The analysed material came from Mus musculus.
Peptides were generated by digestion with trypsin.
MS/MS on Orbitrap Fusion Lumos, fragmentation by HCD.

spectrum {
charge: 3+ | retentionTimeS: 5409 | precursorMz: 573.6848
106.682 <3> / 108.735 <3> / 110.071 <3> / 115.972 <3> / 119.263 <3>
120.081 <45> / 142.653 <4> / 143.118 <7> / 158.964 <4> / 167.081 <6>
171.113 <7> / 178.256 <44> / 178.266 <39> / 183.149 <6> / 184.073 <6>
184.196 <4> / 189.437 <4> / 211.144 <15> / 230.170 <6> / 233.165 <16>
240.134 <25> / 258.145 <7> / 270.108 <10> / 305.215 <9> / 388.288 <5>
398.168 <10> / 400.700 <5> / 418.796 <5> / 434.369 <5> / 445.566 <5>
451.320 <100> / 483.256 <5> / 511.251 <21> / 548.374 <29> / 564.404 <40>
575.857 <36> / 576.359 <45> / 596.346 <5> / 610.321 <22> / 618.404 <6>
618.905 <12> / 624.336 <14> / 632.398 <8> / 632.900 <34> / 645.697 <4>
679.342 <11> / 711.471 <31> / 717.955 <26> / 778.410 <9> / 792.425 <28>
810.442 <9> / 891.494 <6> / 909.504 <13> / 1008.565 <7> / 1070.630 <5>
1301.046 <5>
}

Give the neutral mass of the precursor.
Take the m/z, subtract 1.00728, multiply what remains by 3, and you get 1718.033 Da.

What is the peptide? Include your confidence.
1. IPGDQIVSVVFIK(+304.21) (confidence 0.99)

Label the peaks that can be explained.
mz,ion
451.320,y1
120.081,Imm-F
564.404,y2
711.471,y3
792.425,b8-H2O
610.321,int. PGDQIV
511.251,b5
211.144,b2
624.336,b6
909.504,b9
270.108,int. PGD
398.168,int. PGDQ
810.442,b8
305.215,intact tag
1008.565,b10
891.494,b9-H2O
183.149,a2
483.256,a5

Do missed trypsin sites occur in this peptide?
Zero.

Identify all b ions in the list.
b2, b5, b6, b8, b9 and b10.

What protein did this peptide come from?
Basement membrane-specific heparan sulfate proteoglycan core protein (Hspg2, Q05793), residues 126 to 138.

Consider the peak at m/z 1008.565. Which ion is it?
m/z 1008.565 is identified as b10, representing the first 10 residues (IPGDQIVSVV), charge 1+.